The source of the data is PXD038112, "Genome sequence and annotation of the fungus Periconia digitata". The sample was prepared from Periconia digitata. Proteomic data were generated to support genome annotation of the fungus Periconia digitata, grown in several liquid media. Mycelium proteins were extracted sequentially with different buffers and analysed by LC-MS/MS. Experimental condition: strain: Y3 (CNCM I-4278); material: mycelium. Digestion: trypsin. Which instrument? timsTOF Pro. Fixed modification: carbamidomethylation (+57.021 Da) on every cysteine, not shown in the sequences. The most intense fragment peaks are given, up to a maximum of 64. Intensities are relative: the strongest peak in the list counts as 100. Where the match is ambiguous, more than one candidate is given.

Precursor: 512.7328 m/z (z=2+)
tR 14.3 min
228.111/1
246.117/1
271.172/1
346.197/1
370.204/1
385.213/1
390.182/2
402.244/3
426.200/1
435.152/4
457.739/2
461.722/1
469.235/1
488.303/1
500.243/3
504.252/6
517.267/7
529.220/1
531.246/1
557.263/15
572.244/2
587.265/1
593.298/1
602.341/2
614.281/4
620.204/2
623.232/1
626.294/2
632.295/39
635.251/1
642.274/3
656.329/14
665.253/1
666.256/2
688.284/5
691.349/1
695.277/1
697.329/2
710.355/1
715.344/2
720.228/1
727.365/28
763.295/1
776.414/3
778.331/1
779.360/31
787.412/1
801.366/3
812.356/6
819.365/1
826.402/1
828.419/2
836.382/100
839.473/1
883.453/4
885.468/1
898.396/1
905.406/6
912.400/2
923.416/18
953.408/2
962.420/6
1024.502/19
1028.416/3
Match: TSGFDDNIR (confidence 99%)
Modified residues: none
Chemical formula: C42H65N13O17
Calculated monoisotopic mass: 1023.4621 Da
Matched intensity: 56%
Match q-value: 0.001
Source protein: Nitronate monooxygenase domain-containing protein (PDIGIT_LOCUS10700, A0A9W4UM75)
Protein positions: 246-254
Protein's organism: Periconia digitata
Observed mass: 1023.451 Da
Order taken from the database: N7-R9
Peak labels:
228.111/1 = unknown
246.117/1 = unknown
271.172/1 = y2-NH3
346.197/1 = unknown
370.204/1 = unknown
385.213/1 = y3-NH3
390.182/2 = y6^2
402.244/3 = y3
426.200/1 = unknown
435.152/4 = unknown
457.739/2 = unknown
461.722/1 = unknown
469.235/1 = unknown
488.303/1 = unknown
500.243/3 = y4-NH3
504.252/6 = unknown
517.267/7 = y4
529.220/1 = unknown
531.246/1 = unknown
557.263/15 = unknown
572.244/2 = unknown
587.265/1 = unknown
593.298/1 = unknown
602.341/2 = unknown
614.281/4 = y5-H2O
620.204/2 = unknown
623.232/1 = b6
626.294/2 = unknown
632.295/39 = y5
635.251/1 = unknown
642.274/3 = unknown
656.329/14 = unknown
665.253/1 = unknown
666.256/2 = unknown
688.284/5 = unknown
691.349/1 = unknown
695.277/1 = unknown
697.329/2 = unknown
710.355/1 = unknown
715.344/2 = unknown
720.228/1 = unknown
727.365/28 = unknown
763.295/1 = unknown
776.414/3 = unknown
778.331/1 = unknown
779.360/31 = y6
787.412/1 = unknown
801.366/3 = unknown
812.356/6 = unknown
819.365/1 = y7-NH3
826.402/1 = unknown
828.419/2 = unknown
836.382/100 = y7
839.473/1 = unknown
883.453/4 = unknown
885.468/1 = unknown
898.396/1 = unknown
905.406/6 = y8-H2O
912.400/2 = unknown
923.416/18 = y8
953.408/2 = unknown
962.420/6 = unknown
1024.502/19 = unknown
1028.416/3 = unknown